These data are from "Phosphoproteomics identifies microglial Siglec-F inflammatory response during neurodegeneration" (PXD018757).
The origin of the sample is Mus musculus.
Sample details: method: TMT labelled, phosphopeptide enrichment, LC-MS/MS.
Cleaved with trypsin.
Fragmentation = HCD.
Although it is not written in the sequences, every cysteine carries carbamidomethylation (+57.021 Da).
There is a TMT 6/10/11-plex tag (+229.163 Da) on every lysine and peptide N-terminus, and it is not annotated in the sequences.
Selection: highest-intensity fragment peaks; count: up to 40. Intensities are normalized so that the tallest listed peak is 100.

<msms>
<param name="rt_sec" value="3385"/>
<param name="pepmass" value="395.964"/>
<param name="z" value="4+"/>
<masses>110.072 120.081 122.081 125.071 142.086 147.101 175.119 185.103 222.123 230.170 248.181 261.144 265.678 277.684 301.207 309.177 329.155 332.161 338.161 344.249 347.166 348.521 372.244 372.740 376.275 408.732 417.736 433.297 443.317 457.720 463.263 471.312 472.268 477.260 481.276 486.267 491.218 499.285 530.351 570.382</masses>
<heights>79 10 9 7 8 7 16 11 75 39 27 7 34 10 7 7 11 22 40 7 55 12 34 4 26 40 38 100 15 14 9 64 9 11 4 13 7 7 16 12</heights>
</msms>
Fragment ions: y1+ +K 376.275, y2+ +G 433.297, y3+ +P 530.351, y3++ 265.678, b5++ 457.720, b3-H3PO4++ 277.684, b5-H3PO4++ 408.732, b6-H3PO4++ 477.260, imm. H 110.072, imm. F 120.081, tag ion 230.170
Possible sequences: {"VRS(ph)FDHPGK": "99%"}
Modifications: phosphorylation on S3
Chemical formula: C62[13C]8H112N17[15N]2O20P
Backbone bonds with an ion: 4 of 8
Neutral mass: 1579.827 Da
Residues whose order the peaks leave open: V1-D5